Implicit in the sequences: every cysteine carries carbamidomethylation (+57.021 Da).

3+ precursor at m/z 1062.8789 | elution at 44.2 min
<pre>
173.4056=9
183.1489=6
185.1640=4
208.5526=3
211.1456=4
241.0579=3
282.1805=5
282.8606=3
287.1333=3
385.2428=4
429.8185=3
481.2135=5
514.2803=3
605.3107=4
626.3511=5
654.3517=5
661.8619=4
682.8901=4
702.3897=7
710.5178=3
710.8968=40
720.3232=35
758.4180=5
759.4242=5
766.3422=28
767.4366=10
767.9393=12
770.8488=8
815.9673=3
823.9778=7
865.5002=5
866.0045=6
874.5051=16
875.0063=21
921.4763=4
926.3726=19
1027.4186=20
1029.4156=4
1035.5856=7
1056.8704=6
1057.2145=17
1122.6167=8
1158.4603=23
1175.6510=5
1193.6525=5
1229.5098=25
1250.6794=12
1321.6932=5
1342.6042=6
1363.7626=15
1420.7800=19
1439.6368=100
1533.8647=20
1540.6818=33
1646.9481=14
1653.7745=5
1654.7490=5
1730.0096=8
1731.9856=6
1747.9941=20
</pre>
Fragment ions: 481.2135 = y4; 766.3422 = y7 +PST; 926.3726 = y8 +C; 1027.4186 = y9 +T; 1158.4603 = y10 +M; 1229.5098 = y11 +A; 1439.6368 = y13 +PI; 720.3232 = y13++; 1540.6818 = y14 +T; 770.8488 = y14++; 1653.7745 = y15 +L; 1035.5856 = b10; 1122.6167 = b11 +S; 1193.6525 = b12 +A; 1250.6794 = b13 +G; 1363.7626 = b14 +L; 1420.7800 = b15 +G; 710.8968 = b15++; 1533.8647 = b16 +L; 767.4366 = b16++; 1646.9481 = b17 +L; 823.9778 = b17++; 1747.9941 = b18 +T; 874.5051 = b18++; 282.1805 = b3-H2O; 1175.6510 = b12-H2O; 865.5002 = b18-H2O++; 185.1640 = a2; 1056.8704 = precursor-H2O+++; 1057.2145 = precursor-NH3+++; 183.1489 = internal PI-CO; 211.1456 = internal PI; 287.1333 = internal ASAG; 385.2428 = internal GLLT; 767.9393 = b16++ isotope; 866.0045 = b18-H2O++ isotope; 875.0063 = b18++ isotope
Top candidate: VLSSLLVHDASAGLGLLTPIAMTCPSTSSCK (prob. 99%)
Modifications: only the fixed ones | Intensity explained: 85% | Backbone bonds with an ion: 15 of 30 | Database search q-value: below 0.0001 | Taxon: Ferrimicrobium acidiphilum | Order not shown by the fragments: V1-A10, P19-I20, P25-T27, S28-K31

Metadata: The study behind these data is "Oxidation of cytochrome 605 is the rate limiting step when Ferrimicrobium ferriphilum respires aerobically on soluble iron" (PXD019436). organism=Ferrimicrobium acidiphilum DSM 19497. The sample: strain: DSM 19497; material: cells. The sample was digested using trypsin. Acquisition: HCD on Orbitrap Fusion.